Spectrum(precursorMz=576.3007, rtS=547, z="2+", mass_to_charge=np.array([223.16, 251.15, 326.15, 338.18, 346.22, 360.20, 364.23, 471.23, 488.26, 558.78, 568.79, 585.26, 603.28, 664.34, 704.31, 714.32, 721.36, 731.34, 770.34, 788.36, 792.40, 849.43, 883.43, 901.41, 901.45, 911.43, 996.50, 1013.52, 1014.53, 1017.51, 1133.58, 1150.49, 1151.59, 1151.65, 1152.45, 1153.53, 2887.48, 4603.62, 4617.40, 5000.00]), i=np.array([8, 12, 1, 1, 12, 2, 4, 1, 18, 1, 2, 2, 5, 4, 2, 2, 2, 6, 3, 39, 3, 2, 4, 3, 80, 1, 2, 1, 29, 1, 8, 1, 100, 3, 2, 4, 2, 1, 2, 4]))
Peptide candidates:
1) HLLGQDGAGQR: 0.99
Modified residues: none | Elemental formula: C47H78N18O16 | Monoisotopic mass: 1150.5843 Da | Explained intensity: 87% | Bonds covered: 9 of 10 | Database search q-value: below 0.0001
What each peak is: 223.16 a2, 251.15 b2, 346.22 b3-18, 360.20 y3, 364.23 b3, 471.23 y5-17, 488.26 y5, 603.28 y6, 664.34 b6, 714.32 y7-17, 721.36 b7, 731.34 y7, 788.36 y8, 792.40 b8, 849.43 b9, 901.45 y9, 1014.53 y10, 1151.59 precursor

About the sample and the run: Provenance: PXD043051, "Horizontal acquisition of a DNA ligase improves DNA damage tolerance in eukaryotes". Sample organism: Adineta vaga. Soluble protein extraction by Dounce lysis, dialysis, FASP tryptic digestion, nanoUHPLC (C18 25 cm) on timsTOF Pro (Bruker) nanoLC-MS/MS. Protein cleavage by trypsin. MS used: timsTOF Pro.